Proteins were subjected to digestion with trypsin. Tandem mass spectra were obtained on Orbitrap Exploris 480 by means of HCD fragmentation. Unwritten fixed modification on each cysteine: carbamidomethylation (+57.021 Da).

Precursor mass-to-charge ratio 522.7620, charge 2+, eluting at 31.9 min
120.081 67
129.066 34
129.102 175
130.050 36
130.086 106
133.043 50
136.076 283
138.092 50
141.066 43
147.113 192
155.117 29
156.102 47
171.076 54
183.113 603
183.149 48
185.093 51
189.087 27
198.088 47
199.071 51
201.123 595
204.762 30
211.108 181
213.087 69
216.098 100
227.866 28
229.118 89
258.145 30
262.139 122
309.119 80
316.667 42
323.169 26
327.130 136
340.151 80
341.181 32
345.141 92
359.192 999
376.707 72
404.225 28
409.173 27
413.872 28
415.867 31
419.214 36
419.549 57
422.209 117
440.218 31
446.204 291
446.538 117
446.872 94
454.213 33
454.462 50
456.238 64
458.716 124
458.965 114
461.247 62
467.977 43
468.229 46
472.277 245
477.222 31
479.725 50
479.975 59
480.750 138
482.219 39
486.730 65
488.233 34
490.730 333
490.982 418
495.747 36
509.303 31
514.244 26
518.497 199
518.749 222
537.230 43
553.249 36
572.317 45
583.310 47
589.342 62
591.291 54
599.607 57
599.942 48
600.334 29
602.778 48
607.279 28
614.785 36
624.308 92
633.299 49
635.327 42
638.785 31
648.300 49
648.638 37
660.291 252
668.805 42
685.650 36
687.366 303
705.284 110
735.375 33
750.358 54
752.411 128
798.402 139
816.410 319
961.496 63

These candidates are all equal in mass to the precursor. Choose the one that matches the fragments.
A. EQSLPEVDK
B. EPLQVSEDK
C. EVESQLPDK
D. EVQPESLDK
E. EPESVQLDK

EVESQLPDK, labeled C. Match counts for b and y ions: 3 for A, 2 for B, 8 for C, 5 for D and 2 for E.

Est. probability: 99%
What each peak is:
- y1, 147.113
- y2, 262.139
- y3, 359.192
- y4, 472.277
- y5, 600.334
- y6, 687.366
- y7, 816.410
- b2, 229.118
- y1-18, 129.102
- y1-17, 130.086
- y3-18, 341.181
- y5-17, 583.310
- y7-18, 798.402
- b2-18, 211.108
- b3-18, 340.151
- a2, 201.123
- int. ESQ-18, 327.130
- int. ESQ, 345.141